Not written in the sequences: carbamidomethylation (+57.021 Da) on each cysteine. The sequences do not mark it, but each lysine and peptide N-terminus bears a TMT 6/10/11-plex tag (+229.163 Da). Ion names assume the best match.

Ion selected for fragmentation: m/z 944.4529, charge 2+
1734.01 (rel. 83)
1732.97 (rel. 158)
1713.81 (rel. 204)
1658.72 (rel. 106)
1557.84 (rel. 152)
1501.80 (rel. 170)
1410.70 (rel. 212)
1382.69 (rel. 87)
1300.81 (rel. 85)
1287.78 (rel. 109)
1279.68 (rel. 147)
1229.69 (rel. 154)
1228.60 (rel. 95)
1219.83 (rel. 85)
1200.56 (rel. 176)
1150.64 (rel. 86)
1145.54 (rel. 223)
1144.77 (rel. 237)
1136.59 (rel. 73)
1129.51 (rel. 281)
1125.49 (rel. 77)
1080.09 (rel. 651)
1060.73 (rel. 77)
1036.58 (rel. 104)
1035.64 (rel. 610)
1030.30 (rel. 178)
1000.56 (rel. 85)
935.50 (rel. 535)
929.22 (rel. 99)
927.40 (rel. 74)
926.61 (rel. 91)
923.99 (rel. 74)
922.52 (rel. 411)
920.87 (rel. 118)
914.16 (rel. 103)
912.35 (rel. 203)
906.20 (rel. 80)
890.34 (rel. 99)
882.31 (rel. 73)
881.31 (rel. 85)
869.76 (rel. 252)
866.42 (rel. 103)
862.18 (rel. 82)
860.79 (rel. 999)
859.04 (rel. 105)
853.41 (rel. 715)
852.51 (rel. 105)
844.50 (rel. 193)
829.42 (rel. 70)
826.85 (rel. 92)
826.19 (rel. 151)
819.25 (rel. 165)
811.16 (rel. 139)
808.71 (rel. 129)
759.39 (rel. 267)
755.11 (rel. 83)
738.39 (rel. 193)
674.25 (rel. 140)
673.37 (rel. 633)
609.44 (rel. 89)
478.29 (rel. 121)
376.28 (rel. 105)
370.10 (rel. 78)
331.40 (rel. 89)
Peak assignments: 853.41 = b5; 1035.64 = y9; 935.50 = p-H2O++; 1129.51 = b7; 759.39 = y7; 1410.70 = y12; 1713.81 = b13; 738.39 = b4; 1200.56 = b8; 1501.80 = b11; 1557.84 = y13; 1279.68 = y11; 478.29 = b2; 1036.58 = y9 isotope; 609.44 = b3; 1382.69 = b10-H2O; 1150.64 = y10; 1000.56 = b6; 370.10 = y3-NH3
Peptide call: TFMEDFEASLTPDR (prob. 99%)
Modifications: only the fixed ones; Formula: C80[13C]4H127N18[15N]O28S; Calculated mass: 1886.8923 Da; Matched intensity: 36%; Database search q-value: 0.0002; Protein: Ubiquitin hydrolase (PAPYR_2143, A0ABQ8UTZ8); Location: 848-861

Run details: The sample was prepared from Paratrimastix pyriformis. Experimental condition: material: cells; tmt channels: differential centrifugation subcellular fractions (LOPIT). Digested with trypsin. The measurements used Orbitrap Fusion as the mass spectrometer and CID for fragmentation. Fragment masses are of low resolution, good to about 0.5 m/z.